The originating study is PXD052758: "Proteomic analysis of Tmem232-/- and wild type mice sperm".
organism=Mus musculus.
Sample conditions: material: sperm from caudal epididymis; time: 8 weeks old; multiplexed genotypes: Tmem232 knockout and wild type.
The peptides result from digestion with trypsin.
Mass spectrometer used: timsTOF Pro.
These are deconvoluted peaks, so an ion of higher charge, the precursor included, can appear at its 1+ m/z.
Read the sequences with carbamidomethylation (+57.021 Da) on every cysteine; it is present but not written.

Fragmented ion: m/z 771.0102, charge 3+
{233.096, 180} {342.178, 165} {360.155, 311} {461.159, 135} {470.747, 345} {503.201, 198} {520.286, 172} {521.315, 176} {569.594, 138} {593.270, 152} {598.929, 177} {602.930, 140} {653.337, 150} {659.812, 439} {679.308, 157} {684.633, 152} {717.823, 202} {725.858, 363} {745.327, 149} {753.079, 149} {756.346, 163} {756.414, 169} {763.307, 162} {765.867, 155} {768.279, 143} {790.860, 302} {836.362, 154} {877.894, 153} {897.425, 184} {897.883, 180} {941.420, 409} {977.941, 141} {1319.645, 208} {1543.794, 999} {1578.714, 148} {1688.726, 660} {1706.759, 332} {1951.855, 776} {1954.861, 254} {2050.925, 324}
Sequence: EMVASSQEMGQDFDHVTMLR
Assignment confidence: 0.90
Mods: none
Molecular formula: C95H151N27O34S3
Precursor mass error: +0.4 ppm
Bond coverage: 7 of 19
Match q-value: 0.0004
Organism: Mus musculus
Precursor neutral mass: 2310.009 Da
Interpreted peaks:
y4: 520.286
y6 +HV: 756.414
y11 2+: 659.812
y13 +EM: 1578.714
y14 +Q: 1706.759
y17 +ASS: 1951.855
y18 +V: 2050.925
b3 +EMV: 360.155
y14-H2O: 1688.726
a2: 233.096